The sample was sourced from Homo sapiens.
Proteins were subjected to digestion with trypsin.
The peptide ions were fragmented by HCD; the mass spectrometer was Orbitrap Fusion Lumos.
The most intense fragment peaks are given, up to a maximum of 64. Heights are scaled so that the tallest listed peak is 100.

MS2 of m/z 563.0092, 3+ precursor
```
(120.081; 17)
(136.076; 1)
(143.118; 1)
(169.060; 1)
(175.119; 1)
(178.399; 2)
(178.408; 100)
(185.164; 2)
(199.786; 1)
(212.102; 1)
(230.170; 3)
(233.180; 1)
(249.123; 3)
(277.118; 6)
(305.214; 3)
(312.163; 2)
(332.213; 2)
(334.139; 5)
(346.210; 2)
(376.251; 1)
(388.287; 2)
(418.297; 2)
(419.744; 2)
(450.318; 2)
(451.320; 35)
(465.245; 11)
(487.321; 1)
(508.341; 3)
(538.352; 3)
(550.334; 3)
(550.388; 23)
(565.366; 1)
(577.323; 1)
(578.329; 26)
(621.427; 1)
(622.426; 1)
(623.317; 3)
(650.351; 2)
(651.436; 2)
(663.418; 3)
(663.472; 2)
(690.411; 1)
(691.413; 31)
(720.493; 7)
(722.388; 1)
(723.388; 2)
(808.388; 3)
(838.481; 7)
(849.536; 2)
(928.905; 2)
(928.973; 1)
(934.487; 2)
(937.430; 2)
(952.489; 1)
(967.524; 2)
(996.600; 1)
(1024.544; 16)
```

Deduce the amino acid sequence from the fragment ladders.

Precursor record: m/z 563.0092 | charge 3+ | neutral mass 1686.006 Da.

y ions: C-terminus first, starting mass water plus a proton (19.018):
y1 451.320: +432.302 = K(+304.21)
y2 550.388: +99.068 = V
y3 663.472: +113.084 = L/I
y4 720.493: +57.021 = G
y5 849.536: +129.043 = E
y6 996.600: +147.064 = F
Remaining mass between the last y ion and MH+: 690.41 = an open gap

From the N-terminus, the b series, with one proton (1.007) as its origin:
b1 465.245: +464.238 = C(+57.02) with the terminal +304.21
b2 578.329: +113.084 = L/I
b3 691.413: +113.084 = L/I
b4 838.481: +147.068 = F
b5 967.524: +129.043 = E
b6 1024.544: +57.020 = G
Subtracting water and the last b ion from MH+: 644.46 = an open gap

The matching sequence is (tmtpro)-C(cam)LIFEGLVK(tmtpro), which has a calculated mass of 1686.004 Da. Note that the steps do not separate L from I.

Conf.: 99%
Labelled peaks: 120.081 is imm(F), 249.123 is int. FE-CO, 277.118 is int. FE, 305.214 is whole tag, 334.139 is int. FEG, 451.320 is y1, 465.245 is b1, 550.334 is a2, 550.388 is y2, 578.329 is b2, 663.418 is a3, 663.472 is y3, 691.413 is b3, 720.493 is y4, 838.481 is b4, 849.536 is y5, 967.524 is b5, 996.600 is y6, 1024.544 is b6